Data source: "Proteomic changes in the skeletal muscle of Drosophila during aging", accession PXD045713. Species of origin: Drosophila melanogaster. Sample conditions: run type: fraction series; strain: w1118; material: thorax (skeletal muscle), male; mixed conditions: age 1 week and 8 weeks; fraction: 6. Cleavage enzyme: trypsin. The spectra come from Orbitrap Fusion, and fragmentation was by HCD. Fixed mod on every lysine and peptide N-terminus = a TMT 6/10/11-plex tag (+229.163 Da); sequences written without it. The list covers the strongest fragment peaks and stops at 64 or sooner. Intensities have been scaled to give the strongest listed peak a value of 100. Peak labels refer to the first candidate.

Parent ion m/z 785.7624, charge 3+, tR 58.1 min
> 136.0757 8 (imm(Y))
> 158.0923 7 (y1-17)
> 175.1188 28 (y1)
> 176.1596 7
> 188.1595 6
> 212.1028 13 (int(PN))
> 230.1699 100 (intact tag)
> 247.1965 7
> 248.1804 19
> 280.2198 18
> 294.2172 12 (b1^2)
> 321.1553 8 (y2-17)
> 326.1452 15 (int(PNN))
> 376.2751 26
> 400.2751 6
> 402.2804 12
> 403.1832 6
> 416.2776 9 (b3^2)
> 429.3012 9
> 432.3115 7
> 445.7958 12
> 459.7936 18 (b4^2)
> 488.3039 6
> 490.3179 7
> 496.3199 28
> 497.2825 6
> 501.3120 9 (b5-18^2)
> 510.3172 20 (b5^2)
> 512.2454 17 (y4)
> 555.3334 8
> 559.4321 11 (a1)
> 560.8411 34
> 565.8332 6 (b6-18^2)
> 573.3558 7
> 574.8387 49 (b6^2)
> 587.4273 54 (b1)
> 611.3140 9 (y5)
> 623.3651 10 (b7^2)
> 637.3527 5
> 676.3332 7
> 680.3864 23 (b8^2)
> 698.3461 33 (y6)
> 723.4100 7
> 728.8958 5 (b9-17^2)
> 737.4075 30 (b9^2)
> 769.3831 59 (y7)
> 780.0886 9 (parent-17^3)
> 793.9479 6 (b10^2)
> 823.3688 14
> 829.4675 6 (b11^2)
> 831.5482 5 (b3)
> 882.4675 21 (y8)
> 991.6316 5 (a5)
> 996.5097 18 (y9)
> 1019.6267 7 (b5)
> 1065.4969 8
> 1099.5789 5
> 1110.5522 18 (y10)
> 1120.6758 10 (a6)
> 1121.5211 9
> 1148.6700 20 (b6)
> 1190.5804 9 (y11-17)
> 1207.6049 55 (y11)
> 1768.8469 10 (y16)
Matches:
1) KPFSTEPNNLASVSSYR [99%]
PTMs: only the fixed ones; Monoisotopic mass: 2354.2636 Da; Precursor mass error: +0.7 ppm; Bonds covered: 13 of 16; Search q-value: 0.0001; Stretches of unproven order: P2-F3, S14-Y16